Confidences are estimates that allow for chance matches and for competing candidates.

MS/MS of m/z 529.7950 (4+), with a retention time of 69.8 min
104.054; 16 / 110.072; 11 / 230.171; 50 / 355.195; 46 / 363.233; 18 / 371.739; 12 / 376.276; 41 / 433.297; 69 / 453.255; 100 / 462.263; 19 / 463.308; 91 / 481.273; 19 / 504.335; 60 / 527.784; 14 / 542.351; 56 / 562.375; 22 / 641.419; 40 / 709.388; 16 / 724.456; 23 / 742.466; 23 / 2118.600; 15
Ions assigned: {"104.054": "M immonium", "110.072": "H immonium", "230.171": "cleaved tag", "355.195": "b_5^2", "376.276": "y_1", "453.255": "b_7-H2O^2", "462.263": "b_7^2", "463.308": "y_2", "481.273": "b_3", "527.784": "b_8^2", "562.375": "y_3", "709.388": "b_5"}
Assignment: (+229.16)-GGHIDLTMLGAMQVSK(+229.16) (90%)
Protein: Succinyl-CoA:3-ketoacid-coenzyme A transferase (oxct1b, Q08CC2) | Position in protein: 399-414 | Neutral mass: 2115.151 Da | Stretches of unproven order: G1-H3, I4-D5, L6-T7, L9-Q13
Looks chimeric with: (+229.16)-AGIAVTVAGLAGK(+229.16)/3 at m/z 529.34, with y_2 433.297, y_3 504.335, b_4 542.351, b_5 641.419, b_6 742.466

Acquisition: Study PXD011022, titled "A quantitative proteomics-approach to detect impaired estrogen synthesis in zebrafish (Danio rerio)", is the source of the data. The sample was prepared from Danio rerio. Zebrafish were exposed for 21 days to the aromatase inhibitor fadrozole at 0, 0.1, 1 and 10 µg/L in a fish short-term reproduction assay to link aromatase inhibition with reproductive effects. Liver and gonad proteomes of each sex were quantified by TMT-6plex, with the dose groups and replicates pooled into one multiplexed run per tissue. Recorded for this sample: material: liver; time: 21 days exposure. Proteins were cut into peptides with trypsin. The instrument was Q Exactive.